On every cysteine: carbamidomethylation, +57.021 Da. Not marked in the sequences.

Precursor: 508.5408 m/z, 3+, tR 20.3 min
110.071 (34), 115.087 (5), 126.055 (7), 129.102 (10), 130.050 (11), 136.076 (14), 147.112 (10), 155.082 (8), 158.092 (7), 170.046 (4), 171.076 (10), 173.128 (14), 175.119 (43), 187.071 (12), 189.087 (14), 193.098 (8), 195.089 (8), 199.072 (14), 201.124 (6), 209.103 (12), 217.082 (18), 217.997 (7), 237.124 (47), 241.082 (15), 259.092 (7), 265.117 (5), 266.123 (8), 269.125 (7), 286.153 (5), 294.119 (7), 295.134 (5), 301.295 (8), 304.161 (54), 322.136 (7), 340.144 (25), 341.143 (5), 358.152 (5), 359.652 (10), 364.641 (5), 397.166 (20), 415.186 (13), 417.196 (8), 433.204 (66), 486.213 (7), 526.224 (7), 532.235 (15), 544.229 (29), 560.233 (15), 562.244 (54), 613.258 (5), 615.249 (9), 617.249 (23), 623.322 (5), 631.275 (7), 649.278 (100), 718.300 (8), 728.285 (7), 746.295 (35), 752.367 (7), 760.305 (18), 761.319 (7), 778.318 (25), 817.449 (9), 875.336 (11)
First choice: MAHGYGEESEEER (0.99)
Modifications: none
Monoisotopic mass: 1522.5994 Da
Mass error: +0.7 ppm
Backbone bonds with an ion: 10 of 12
Order not shown by the fragments: M1-H3
Peak labels:
- 175.119: y1
- 304.161: y2
- 433.204: y3
- 562.244: y4
- 649.278: y5
- 778.318: y6
- 340.144: b3
- 397.166: b4
- 560.233: b5
- 617.249: b6
- 746.295: b7
- 875.336: b8
- 158.092: y1-NH3
- 286.153: y2-H2O
- 760.305: y6-H2O
- 322.136: b3-H2O
- 728.285: b7-H2O
- 364.641: b7-H2O 2+
- 532.235: a5
- 718.300: a7
- 187.071: int GE
- 189.087: int ES-CO
- 195.089: int HG
- 199.072: int ES-H2O
- 209.103: int AH
- 217.082: int ES
- 241.082: int EE-H2O
- 259.092: int EE
- 266.123: int AHG
- 358.152: int HGY
- 110.071: H immonium
- 136.076: Y immonium

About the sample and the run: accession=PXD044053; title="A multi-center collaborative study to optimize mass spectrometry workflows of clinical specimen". Biological source: Homo sapiens. The proteins were cleaved with trypsin. Precursors were fragmented using HCD.